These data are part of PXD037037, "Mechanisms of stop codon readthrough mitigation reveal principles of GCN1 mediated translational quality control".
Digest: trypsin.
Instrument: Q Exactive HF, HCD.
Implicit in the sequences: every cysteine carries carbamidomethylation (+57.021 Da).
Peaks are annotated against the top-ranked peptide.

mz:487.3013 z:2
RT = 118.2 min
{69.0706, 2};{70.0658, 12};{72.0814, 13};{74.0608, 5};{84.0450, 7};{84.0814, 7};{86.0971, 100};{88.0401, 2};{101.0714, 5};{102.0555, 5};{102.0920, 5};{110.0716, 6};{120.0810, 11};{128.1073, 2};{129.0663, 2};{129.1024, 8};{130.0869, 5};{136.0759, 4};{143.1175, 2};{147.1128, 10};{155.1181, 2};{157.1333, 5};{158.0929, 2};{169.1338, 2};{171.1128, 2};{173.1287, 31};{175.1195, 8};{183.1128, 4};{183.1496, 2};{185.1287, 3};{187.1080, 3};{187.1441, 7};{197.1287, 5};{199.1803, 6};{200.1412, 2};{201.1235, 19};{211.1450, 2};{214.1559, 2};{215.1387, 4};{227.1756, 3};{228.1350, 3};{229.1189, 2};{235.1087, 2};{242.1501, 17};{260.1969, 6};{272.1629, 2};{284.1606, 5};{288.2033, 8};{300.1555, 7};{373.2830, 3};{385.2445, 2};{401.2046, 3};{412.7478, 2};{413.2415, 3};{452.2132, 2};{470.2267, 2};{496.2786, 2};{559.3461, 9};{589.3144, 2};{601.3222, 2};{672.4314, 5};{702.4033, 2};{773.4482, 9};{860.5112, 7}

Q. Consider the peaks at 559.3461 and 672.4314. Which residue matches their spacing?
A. Here the gap is 113.0853, a match for leucine or isoleucine (L/I) with its residue mass of 113.0841.

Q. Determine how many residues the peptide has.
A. Peptide length = 9 residues.

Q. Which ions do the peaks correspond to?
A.
86.0971	Imm-L/I
173.1287	a2
201.1235	b2
147.1128	y1
559.3461	y5
129.1024	y1-18
300.1555	internal IAD
84.0814	Imm-K-17
187.1441	internal TI-28
860.5112	y8
199.1803	internal LI-28
260.1969	y2
130.0869	y1-17
197.1287	internal TI-18
672.4314	y6
284.1606	b3-18
157.1333	internal IA-28
74.0608	Imm-T
215.1387	internal TI
183.1128	b2-18
185.1287	internal IA
373.2830	y3
227.1756	internal LI
401.2046	internal TIAD
413.2415	internal IADL
88.0401	Imm-D
229.1189	internal DL
601.3222	b6

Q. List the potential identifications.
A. ISTIADLIK - 0.99

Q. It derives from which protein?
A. Small-subunit processome Utp12 domain-containing protein (CELE_T10B5.3, O76407, Caenorhabditis elegans), residues 194 to 202.

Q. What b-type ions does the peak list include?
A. b2 and b6.

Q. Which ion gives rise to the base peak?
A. m/z 86.0971 is Imm-L/I: the immonium ion of leucine or isoleucine.